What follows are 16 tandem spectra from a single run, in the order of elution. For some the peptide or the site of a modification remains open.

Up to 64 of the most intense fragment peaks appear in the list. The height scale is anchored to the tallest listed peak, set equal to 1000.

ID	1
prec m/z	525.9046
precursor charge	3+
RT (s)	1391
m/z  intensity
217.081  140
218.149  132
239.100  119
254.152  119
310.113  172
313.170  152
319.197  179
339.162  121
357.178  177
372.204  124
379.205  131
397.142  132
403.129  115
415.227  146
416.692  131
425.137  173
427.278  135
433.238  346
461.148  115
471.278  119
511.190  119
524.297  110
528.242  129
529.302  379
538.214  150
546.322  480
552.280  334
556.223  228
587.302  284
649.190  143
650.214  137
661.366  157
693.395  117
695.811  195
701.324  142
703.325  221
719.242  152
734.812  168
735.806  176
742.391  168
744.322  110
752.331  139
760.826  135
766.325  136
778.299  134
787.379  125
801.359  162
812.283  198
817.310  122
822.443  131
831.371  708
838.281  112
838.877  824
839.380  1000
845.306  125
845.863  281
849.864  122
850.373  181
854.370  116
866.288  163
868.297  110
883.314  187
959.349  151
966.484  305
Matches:
- ANDGDHGSEFLNTAK	0.99
Peptide ends: one end was not made by the enzyme | Order taken from the database: A1-N2, D3-D5, G7-E9, A14-K15
Assignments:
218.149 y2
319.197 y3
433.238 y4
546.322 y5
693.395 y6
966.484 y9
552.280 y10++
695.811 y13++
883.314 b9
415.227 y4-H2O
744.322 y14-NH3++
650.214 b7-NH3
866.288 b9-NH3
310.113 internal-GDH
397.142 internal-DHGS
425.137 internal-DGDH

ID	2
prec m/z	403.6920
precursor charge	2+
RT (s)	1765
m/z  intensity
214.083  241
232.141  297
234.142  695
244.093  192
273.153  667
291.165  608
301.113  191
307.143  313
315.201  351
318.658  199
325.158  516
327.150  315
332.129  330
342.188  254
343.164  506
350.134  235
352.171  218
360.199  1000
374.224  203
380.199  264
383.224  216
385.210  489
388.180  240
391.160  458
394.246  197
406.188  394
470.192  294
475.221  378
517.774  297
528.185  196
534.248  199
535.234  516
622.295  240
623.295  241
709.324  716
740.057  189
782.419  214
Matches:
- PSFDQGR	0.99
Peptide ends: one end was not made by the enzyme | Order taken from the database: G6-R7
Assignments:
232.141 y2
360.199 y3
475.221 y4
622.295 y5
709.324 y6
342.188 y3-H2O
301.113 internal-DQG
350.134 internal-SFD
391.160 internal-FDQ

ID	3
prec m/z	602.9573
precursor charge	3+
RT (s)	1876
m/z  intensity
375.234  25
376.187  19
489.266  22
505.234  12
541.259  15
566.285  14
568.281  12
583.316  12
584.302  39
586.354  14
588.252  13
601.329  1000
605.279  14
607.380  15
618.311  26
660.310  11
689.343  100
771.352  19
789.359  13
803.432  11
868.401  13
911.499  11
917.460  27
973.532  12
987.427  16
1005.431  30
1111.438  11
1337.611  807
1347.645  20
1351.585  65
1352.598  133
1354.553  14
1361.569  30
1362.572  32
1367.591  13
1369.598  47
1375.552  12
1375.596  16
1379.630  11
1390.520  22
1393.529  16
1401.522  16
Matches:
- EKSN(deam)VTETDIAEINDK	0.85
Order taken from the database: E1-N4, V5-T6, N14-K16
Assignments:
376.187 y3
489.266 y4
618.311 y5
689.343 y6
917.460 y8
1347.645 y12
660.310 b6
789.359 b7
1005.431 b9
541.259 b5-H2O
771.352 b7-H2O
987.427 b9-H2O

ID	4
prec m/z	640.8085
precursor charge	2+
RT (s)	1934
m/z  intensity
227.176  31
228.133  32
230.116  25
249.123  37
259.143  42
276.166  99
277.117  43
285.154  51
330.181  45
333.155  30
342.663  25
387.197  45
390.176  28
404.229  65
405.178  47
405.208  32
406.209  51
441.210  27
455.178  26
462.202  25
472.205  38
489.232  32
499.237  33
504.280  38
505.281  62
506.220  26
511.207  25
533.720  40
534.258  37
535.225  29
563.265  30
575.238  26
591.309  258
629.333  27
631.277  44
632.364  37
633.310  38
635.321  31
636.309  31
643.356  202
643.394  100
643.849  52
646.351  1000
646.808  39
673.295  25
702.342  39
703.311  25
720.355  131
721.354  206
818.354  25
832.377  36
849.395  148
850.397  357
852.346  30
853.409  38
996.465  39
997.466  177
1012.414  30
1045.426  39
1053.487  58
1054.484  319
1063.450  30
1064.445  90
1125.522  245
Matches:
- GVAGFEESVETR	0.99
Peptide ends: one end was not made by the enzyme | Order taken from the database: G1-A3, T11-R12
Assignments:
276.166 y2
405.208 y3
504.280 y4
591.309 y5
720.355 y6
849.395 y7
996.465 y8
1053.487 y9
228.133 b3
285.154 b4
259.143 y2-NH3
387.197 y3-H2O
702.342 y6-H2O
832.377 y7-NH3
405.178 internal-AGFE

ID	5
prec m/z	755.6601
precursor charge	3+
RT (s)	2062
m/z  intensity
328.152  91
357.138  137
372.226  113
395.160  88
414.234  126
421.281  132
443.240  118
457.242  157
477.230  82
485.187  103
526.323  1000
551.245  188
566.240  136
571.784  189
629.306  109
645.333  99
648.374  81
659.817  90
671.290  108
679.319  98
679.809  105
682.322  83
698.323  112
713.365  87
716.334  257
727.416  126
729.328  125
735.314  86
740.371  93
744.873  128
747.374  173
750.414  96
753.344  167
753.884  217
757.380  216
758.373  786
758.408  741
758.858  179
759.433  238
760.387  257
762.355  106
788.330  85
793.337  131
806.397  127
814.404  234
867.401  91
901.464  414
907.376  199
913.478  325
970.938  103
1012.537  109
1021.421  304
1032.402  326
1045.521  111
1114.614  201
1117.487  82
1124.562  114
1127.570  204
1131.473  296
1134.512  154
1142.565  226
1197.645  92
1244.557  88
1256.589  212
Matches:
- GDVERDGC(cam)E(me)VINNEDSEWK	0.15
- GDVER(me)DGC(cam)EVINNEDSEWK	0.10
- GD(me)VERDGC(cam)EVINNEDSEWK	0.05
- GDVERD(me)GC(cam)EVINNEDSEWK	0.05
The site of the modification is ambiguous.
Assignments (top candidate):
793.337 y6
907.376 y7
1021.421 y8
1134.512 y9
1032.402 b9
1131.473 b10
566.240 b10++
1244.557 b11
679.809 b12++
1117.487 y9-NH3
788.330 y13-H2O++
671.290 b12-NH3++

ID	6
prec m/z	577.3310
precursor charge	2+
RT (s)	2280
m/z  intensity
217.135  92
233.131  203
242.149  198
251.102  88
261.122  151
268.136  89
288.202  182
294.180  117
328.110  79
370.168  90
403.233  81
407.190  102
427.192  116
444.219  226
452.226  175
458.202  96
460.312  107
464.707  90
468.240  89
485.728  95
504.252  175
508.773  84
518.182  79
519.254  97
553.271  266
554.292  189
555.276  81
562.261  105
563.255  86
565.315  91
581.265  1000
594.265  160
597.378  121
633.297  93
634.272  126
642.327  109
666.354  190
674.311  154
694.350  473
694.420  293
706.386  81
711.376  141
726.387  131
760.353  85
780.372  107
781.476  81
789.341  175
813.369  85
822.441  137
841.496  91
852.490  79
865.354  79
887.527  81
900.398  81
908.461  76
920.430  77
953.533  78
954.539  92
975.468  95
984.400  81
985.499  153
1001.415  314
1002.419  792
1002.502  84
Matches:
- VTTASPHSLLK	0.70
Assignments:
460.312 y4
597.378 y5
694.420 y6
852.490 y8
953.533 y9
694.350 b7
666.354 a7
954.539 y9 M+1

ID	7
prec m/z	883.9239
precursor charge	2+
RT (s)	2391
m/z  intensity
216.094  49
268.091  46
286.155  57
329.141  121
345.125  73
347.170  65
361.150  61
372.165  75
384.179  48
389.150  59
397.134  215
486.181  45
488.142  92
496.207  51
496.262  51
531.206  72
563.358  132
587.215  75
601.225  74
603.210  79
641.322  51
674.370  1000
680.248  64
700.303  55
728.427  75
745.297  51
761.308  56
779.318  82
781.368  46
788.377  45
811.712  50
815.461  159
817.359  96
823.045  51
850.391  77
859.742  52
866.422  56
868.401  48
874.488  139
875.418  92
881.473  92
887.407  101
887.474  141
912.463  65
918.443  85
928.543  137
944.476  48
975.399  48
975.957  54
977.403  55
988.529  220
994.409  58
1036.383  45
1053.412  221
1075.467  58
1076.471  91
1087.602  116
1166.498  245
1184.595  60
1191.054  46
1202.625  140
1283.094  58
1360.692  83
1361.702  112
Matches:
- GDSFGTDVNTVPSTIEK	0.90
Peptide ends: one end was not made by the enzyme | Order taken from the database: G1-F4, G5-T6, P12-K17
Assignments:
674.370 y6
874.488 y8
988.529 y9
1087.602 y10
1202.625 y11
1360.692 y13
680.248 b7
779.318 b8
994.409 b10
761.308 b8-H2O
1075.467 b11-H2O
875.418 prec-NH3++
1361.702 y13 M+1

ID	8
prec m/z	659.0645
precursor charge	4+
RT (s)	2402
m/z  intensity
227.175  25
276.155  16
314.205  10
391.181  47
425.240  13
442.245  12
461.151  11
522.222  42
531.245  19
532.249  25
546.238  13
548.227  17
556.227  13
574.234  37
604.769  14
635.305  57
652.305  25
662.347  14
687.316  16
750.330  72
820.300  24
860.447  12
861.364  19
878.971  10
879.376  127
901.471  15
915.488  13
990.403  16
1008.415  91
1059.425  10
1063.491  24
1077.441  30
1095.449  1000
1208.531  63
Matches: none found

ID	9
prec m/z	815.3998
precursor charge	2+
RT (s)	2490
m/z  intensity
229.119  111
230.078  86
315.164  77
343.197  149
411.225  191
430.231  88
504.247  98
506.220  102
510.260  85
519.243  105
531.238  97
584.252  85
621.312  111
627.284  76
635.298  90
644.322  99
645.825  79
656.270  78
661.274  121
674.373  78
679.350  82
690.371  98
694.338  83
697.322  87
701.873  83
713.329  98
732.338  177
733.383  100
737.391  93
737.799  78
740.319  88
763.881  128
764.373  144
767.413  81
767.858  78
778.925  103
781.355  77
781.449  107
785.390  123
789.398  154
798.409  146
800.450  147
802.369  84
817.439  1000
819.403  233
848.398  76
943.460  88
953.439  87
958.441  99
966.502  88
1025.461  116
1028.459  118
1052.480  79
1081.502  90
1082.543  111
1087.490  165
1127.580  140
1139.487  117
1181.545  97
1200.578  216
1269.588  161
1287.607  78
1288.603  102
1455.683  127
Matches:
- DKSEAIDNDVISPAVG	0.90
Peptide ends: one end was not made by the enzyme | Order taken from the database: D1-A5, D7-V10, P13-A14, V15-G16
Assignments:
343.197 y4
430.231 y5
531.238 b5
644.322 b6
1087.490 b10
1200.578 b11
1287.607 b12
1455.683 b14
1082.543 y11-NH3
1269.588 b12-H2O
635.298 b12-H2O++
1288.603 b12 M+1

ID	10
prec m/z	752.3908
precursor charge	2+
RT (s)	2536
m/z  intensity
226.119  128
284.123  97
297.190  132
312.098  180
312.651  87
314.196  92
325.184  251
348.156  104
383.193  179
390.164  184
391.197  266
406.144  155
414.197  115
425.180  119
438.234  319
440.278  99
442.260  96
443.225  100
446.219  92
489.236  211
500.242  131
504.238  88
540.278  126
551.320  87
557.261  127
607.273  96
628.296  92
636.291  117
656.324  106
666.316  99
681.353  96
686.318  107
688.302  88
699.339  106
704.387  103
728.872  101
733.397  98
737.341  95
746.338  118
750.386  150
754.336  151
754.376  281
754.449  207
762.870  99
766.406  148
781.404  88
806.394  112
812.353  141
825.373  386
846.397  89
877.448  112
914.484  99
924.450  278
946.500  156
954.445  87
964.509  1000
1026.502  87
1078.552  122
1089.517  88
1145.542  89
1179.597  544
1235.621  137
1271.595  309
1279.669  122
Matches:
- (+26)-QAVTNPTNTIFGSK	0.90
Order taken from the database: Q1-A2, P6-T7, N8-T9, F11-K14
Assignments:
438.234 y4
551.320 y5
766.406 y7
964.509 y9
1078.552 y10
1179.597 y11
226.119 b2
325.184 b3
540.278 b5
946.500 y9-H2O
297.190 a3
414.197 internal-TNPT

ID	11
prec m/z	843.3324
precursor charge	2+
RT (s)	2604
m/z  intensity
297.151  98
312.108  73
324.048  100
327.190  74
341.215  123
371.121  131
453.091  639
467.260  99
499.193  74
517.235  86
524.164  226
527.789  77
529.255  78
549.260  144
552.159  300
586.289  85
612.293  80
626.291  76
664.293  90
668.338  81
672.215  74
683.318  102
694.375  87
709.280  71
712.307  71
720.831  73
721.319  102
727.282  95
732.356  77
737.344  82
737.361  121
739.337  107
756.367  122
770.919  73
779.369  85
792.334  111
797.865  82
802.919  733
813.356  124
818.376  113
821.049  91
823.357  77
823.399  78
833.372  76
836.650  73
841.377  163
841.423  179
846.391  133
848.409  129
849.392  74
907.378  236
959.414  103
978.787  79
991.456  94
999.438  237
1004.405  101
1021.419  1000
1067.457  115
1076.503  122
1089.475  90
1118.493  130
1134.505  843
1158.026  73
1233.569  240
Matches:
- DGC(triox)EVINNEDSEWK	0.85
Order taken from the database: D1-C3, N8-E9, S11-K14
Assignments:
549.260 y4
664.293 y5
907.378 y7
1021.419 y8
1134.505 y9
1233.569 y10
324.048 b3
453.091 b4
552.159 b5
524.164 a5

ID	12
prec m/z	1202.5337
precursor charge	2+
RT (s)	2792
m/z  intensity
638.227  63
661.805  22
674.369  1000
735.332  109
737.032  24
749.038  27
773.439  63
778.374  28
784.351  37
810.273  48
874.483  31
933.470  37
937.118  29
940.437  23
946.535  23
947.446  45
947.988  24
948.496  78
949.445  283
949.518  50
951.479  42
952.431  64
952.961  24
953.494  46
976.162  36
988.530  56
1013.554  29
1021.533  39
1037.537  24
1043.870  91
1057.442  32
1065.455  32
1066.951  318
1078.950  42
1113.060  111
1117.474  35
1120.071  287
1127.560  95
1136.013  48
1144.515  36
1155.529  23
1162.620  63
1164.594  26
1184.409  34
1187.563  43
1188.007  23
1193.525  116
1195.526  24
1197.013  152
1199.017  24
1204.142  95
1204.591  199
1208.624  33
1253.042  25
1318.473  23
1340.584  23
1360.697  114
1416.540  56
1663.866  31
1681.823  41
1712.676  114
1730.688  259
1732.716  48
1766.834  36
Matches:
- NSC(cam)FEGDSFGTDVNTVPSTIEK	0.90
Peptide ends: one end was not made by the enzyme | Order taken from the database: N1-E5, G6-D7, S8-F9, G10-V13, P17-K22
Assignments:
674.369 y6
773.439 y7
874.483 y8
988.530 y9
1360.697 y13
1766.834 y17
638.227 b5
810.273 b7
1416.540 b13
1730.688 b16
1184.409 b11-H2O
1712.676 b16-H2O
1193.525 prec-H2O++

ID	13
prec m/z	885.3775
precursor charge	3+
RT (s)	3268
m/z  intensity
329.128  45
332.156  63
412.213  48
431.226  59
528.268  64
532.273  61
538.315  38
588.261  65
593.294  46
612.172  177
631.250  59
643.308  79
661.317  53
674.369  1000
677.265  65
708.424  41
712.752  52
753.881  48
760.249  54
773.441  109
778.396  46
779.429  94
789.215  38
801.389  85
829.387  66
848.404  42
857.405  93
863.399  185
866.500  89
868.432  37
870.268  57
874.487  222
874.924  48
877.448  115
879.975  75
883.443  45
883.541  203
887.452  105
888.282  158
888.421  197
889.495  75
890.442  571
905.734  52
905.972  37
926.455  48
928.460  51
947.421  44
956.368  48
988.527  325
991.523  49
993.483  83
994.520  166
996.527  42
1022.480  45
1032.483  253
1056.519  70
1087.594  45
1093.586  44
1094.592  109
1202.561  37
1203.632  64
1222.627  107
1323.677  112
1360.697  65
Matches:
- VC(triox)NSC(cam)FEGDSFGTDVNTVPSTIEK	0.35
Assignments:
674.369 y6
773.441 y7
874.487 y8
988.527 y9
1087.594 y10
1360.697 y13
612.172 b5
888.282 b7
593.294 y11-NH3++
874.924 y17-H2O++
870.268 b7-H2O
528.268 internal-PSTIE

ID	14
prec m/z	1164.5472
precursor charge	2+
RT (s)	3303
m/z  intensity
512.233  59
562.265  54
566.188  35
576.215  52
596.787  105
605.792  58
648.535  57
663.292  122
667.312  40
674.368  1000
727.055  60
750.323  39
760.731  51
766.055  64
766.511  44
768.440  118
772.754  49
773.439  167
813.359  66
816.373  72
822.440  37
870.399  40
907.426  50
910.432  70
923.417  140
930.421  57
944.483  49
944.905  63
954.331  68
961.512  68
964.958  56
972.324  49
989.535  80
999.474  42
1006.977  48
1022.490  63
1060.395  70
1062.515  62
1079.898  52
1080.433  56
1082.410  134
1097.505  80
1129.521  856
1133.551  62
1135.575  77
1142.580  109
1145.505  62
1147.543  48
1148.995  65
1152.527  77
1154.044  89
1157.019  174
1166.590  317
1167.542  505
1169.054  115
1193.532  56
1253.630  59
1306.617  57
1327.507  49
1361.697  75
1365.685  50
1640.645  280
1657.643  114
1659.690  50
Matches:
- VSEGEFTDSQIIVM(ox)LGEN(deam)GTGK	0.55
Assignments:
663.292 y7
923.417 y9
1022.490 y10
1135.575 y11
1006.977 y19++
750.323 b7
1080.433 b10
1193.532 b11
1306.617 b12

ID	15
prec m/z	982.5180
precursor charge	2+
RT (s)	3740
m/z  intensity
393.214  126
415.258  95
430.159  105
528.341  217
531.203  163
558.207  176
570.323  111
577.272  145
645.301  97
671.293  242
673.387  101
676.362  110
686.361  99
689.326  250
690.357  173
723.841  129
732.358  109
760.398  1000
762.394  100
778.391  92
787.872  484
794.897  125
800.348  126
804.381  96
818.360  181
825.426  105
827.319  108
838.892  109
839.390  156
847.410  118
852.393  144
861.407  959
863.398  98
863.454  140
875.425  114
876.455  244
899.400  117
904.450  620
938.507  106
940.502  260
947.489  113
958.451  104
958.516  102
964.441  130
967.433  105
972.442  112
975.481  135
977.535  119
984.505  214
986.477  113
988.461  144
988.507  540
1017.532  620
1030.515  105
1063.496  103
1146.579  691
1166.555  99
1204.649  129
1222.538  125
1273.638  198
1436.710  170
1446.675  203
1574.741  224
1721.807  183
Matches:
- LLSTLYADVIDPPEVYR	0.85
Peptide ends: one end was not made by the enzyme | Order taken from the database: L1-T4, A7-V9, P12-R17
Assignments:
760.398 y6
875.425 y7
988.507 y8
1273.638 y11
1436.710 y12
415.258 b4
528.341 b5
1204.649 b11
673.387 b6-H2O
958.516 b9-H2O

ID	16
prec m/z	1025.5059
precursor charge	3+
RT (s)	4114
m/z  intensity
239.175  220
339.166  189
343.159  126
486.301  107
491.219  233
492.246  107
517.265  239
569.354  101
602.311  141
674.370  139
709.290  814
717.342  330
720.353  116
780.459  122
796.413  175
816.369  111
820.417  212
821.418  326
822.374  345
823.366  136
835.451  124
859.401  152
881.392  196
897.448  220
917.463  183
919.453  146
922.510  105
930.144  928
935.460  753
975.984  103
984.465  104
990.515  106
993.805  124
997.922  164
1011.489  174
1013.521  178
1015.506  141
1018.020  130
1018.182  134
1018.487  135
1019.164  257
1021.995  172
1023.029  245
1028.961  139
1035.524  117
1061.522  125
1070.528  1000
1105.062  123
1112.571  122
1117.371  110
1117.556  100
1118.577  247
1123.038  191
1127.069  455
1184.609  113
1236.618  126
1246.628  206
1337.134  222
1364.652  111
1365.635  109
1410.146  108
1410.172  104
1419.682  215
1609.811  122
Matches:
- (+26)-VLYDAEISQIHQSVTDTNVILSMDNSR	0.75
Assignments:
491.219 y4
709.290 y6
822.374 y7
935.460 y8
1364.652 y12
1015.506 y18++
1123.038 y20++
1337.134 y24++
239.175 b2
517.265 b4
717.342 b6
917.463 b8
1609.811 b14
1070.528 b19++
1127.069 b20++
1410.172 y25-NH3++
796.413 b14-H2O++
1061.522 b19-H2O++

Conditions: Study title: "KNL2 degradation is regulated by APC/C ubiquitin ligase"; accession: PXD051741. The sample under study is from Arabidopsis thaliana. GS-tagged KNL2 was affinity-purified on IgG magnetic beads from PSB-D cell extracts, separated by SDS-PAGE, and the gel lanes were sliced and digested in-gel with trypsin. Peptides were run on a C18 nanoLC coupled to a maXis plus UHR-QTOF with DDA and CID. Recorded for this sample: extract: IgG bead affinity purification, in-gel tryptic digest. The proteins were cleaved with trypsin. Instrument of acquisition: maXis.